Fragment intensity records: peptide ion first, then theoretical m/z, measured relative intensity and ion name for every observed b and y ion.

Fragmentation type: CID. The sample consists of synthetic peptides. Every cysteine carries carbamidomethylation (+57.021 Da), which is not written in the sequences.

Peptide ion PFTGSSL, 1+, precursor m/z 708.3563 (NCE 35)
[464.235, 100%] y5
[490.230, 65%] b5
[577.262, 47%] b6
[346.176, 45%] b3
[403.198, 30%] b4
[611.304, 15%] y6
[245.128, 12%] b2
[306.166, 6%] y3
[219.134, 4%] y2
[363.187, 2%] y4

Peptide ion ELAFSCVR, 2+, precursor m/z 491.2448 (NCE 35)
[521.250, 100%] y4
[668.318, 24%] y5
[739.356, 22%] y6
[434.218, 18%] y3
[370.181, 14%] y6^2
[175.119, 9%] y1
[243.134, 8%] b2
[334.663, 8%] y5^2
[274.187, 6%] y2
[314.171, 4%] b3
[461.239, 4%] b4
[548.271, 1%] b5
[807.371, 1%] b7

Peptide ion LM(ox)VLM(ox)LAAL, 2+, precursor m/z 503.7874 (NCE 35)
[875.473, 100%] b8
[804.436, 76%] b7
[620.315, 31%] b5
[203.139, 29%] y2
[387.260, 29%] y4
[473.279, 20%] b4
[733.399, 16%] b6
[746.448, 12%] y7
[261.127, 8%] b2
[274.176, 8%] y3
[360.195, 8%] b3
[534.296, 8%] y5
[647.380, 4%] y6
[893.483, 4%] y8

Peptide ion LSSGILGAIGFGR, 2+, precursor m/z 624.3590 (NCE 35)
[677.373, 100%] y7
[790.457, 69%] y8
[436.230, 59%] y4
[571.345, 33%] b6
[549.314, 28%] y5
[812.488, 24%] b9
[458.261, 22%] b5
[379.209, 18%] y3
[524.301, 13%] y11^2
[869.509, 12%] b10
[699.404, 11%] b8
[1047.595, 9%] y11
[232.140, 7%] y2
[1016.578, 6%] b11
[345.177, 5%] b4
[567.817, 5%] y12^2
[620.352, 5%] y6
[960.562, 5%] y10
[903.541, 4%] y9
[1073.599, 3%] b12
[201.123, 2%] b2
[395.732, 2%] y8^2
[480.785, 2%] y10^2
[1134.627, 1%] y12

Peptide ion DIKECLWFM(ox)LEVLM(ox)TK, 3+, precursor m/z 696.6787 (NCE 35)
[572.293, 100%] y9^2
[607.348, 96%] y5
[790.878, 85%] b12^2
[736.391, 82%] y6
[847.420, 76%] b13^2
[508.280, 64%] y4
[849.475, 64%] y7
[395.196, 61%] y3
[676.823, 56%] b10^2
[945.450, 55%] b7
[665.333, 54%] y10^2
[620.280, 53%] b9^2
[741.344, 53%] b11^2
[930.459, 52%] y14^2
[920.938, 46%] b14^2
[759.371, 42%] b6
[996.510, 35%] y8
[498.759, 23%] y8^2
[1143.579, 22%] y9
[866.411, 19%] y13^2
[971.462, 19%] b15^2
[546.763, 18%] b8^2
[473.229, 17%] b7^2
[1092.518, 17%] b8
[646.286, 14%] b5
[248.160, 12%] y2
[721.875, 12%] y11^2
[425.241, 9%] y7^2
[1239.554, 8%] b9
[243.632, 6%] b4^2
[357.213, 5%] b3
[486.256, 5%] b4
[229.118, 3%] b2
[801.890, 3%] y12^2
[1329.658, 2%] y10
[1352.638, 1%] b10

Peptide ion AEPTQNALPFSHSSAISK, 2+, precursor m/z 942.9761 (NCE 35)
[842.936, 100%] y16^2
[1060.542, 81%] y10
[1173.626, 17%] y11
[825.410, 14%] b8
[1244.663, 8%] y12
[1358.706, 8%] y13
[826.407, 6%] b16^2
[816.421, 5%] y8
[1651.807, 5%] b16
[592.330, 3%] y6
[622.835, 3%] y12^2
[712.326, 3%] b7
[729.389, 3%] y7
[769.865, 3%] b15^2
[869.923, 3%] b17^2
[907.458, 3%] y17^2
[641.289, 2%] b6
[743.886, 2%] y14^2
[963.489, 2%] y9
[1293.622, 2%] b12
[1538.723, 2%] b15
[347.229, 1%] y3
[505.298, 1%] y5
[527.246, 1%] b5
[679.857, 1%] y13^2
[1380.654, 1%] b13
[1486.765, 1%] y14

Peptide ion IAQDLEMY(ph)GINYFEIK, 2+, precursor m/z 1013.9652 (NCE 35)
[983.520, 100%] y8
[813.414, 67%] y6
[1357.590, 64%] y10
[1226.549, 49%] y9
[1214.516, 32%] b10
[1044.411, 25%] b8
[1491.623, 25%] b12
[699.371, 24%] y5
[536.308, 22%] y4
[670.341, 19%] b6
[1486.632, 19%] y11
[926.498, 18%] y7
[921.905, 17%] y14^2
[957.423, 16%] y15^2
[1101.432, 15%] b9
[1599.716, 15%] y12
[1328.559, 14%] b11
[1638.691, 12%] b13
[801.381, 11%] b7
[1714.743, 10%] y13
[428.214, 9%] b4
[1767.734, 9%] b14
[541.298, 8%] b5
[1880.818, 7%] b15
[743.820, 6%] y11^2
[389.239, 4%] y3
[800.362, 3%] y12^2
[857.875, 3%] y13^2
[613.778, 2%] y9^2
[679.299, 2%] y10^2

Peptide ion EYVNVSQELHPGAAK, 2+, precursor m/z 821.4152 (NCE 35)
[1037.537, 100%] y10
[443.261, 77%] y5
[1199.569, 60%] b10
[580.320, 28%] y6
[675.362, 26%] y13^2
[1062.510, 20%] b9
[1250.649, 20%] y12
[625.828, 17%] y12^2
[693.404, 17%] y7
[950.505, 13%] y9
[1136.606, 11%] y11
[605.293, 10%] b5
[346.208, 9%] y4
[506.225, 9%] b4
[949.426, 8%] b8
[756.894, 6%] y14^2
[293.113, 5%] b2
[748.362, 4%] b14^2
[1296.622, 4%] b11
[1495.718, 4%] b14
[600.288, 3%] b10^2
[692.325, 3%] b6
[1424.680, 3%] b13
[347.206, 2%] y7^2
[392.182, 2%] b3
[519.272, 2%] y10^2
[568.807, 2%] y11^2
[648.815, 2%] b11^2
[677.325, 2%] b12^2
[1349.717, 2%] y13
[1353.643, 2%] b12
[289.187, 1%] y3
[712.844, 1%] b13^2

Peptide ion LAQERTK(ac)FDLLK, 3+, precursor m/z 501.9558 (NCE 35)
[660.370, 100%] y10^2
[695.888, 31%] y11^2
[596.340, 17%] y9^2
[435.246, 9%] b7^2
[185.128, 6%] b2
[635.376, 4%] y5
[531.819, 3%] y8^2
[373.281, 2%] y3
[313.187, 1%] b3
[566.293, 1%] b9^2

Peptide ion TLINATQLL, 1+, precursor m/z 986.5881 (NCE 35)
[855.493, 100%] b8
[742.409, 32%] b7
[659.372, 8%] y6
[772.456, 8%] y7
[513.303, 5%] b5
[614.351, 5%] b6
[474.292, 1%] y4
[545.329, 1%] y5